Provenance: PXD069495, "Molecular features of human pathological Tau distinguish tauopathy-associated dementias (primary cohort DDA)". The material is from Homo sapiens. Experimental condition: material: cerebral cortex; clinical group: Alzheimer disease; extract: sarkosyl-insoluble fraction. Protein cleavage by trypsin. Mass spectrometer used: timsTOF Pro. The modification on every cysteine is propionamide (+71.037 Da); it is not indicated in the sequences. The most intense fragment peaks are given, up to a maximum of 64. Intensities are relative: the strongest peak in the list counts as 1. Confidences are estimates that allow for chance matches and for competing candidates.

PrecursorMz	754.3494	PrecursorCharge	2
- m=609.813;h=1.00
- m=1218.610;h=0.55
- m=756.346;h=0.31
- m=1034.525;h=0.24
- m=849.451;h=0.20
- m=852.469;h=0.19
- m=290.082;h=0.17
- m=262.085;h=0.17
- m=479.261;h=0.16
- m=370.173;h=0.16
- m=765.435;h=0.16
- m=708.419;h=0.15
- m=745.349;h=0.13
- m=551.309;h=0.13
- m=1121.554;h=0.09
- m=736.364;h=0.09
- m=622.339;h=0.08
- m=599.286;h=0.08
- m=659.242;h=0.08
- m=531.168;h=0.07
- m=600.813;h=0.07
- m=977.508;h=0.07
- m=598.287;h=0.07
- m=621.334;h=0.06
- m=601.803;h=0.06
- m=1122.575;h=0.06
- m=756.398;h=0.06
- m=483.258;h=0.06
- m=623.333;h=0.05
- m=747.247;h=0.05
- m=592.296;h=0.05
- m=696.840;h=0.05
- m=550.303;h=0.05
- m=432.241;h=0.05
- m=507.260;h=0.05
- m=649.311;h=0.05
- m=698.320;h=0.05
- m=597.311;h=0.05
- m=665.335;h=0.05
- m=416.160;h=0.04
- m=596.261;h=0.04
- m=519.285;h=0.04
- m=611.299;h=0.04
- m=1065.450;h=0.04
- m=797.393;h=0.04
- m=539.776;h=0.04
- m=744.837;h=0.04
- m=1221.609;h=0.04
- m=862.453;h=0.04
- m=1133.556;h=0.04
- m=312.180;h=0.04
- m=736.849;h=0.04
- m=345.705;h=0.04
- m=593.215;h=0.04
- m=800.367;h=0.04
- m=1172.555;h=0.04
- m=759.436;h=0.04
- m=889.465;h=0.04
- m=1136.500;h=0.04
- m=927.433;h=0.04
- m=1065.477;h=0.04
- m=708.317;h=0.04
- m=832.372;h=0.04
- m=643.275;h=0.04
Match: DCPSGQLDAAGFQK
Confidence in the match: confident
Modified residues: only the fixed ones; Molecular formula: C63H98N18O23S; Theoretical neutral mass: 1506.6773 Da; Share of listed intensity explained: 56%; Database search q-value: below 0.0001; Source protein: Neuronal calcium sensor 1 (NCS1, P62166); Location: 37-50; Taxon: Homo sapiens
Ion assignments:
y4: 479.261
y5: 550.303
y6: 621.334
y7: 736.364
y8: 849.451
y9: 977.508
y10: 1034.525
y11: 1121.554
y12: 1218.610
y12²⁺: 609.813
y13²⁺: 696.840
b2: 290.082
b6: 659.242
y12-H2O²⁺: 600.813
a2: 262.085
parent-H2O²⁺: 745.349
int. PSGQ: 370.173
int. CPSG: 416.160
int. PSGQL: 483.258
int. PSGQLD: 598.287